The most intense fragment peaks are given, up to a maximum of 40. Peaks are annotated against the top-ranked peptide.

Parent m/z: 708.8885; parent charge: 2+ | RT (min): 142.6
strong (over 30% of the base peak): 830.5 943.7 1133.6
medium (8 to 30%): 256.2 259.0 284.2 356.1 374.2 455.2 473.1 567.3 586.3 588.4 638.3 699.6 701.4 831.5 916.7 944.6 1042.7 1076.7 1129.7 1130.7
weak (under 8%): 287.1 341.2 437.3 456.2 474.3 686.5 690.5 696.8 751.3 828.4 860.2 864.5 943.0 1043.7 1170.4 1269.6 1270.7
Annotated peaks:
mz,ion
256.2,a2
284.2,b2
341.2,b3
567.3,y5
638.3,y6
751.3,y7
864.5,y8
1076.7,y10
1133.6,y11
1270.7,b12
Likeliest peptide: (+57.02)-LIGPDLLASFEGK [60%]
Neutral mass: 1415.762 Da

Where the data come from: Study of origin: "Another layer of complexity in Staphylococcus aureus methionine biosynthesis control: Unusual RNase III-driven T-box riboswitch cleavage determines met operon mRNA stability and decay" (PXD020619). Sample from Staphylococcus aureus subsp. aureus str. Newman. Protein digestion was performed with trypsin. Fragmentation was done with CID. Low-resolution MS/MS; allow 0.5 m/z on fragment masses.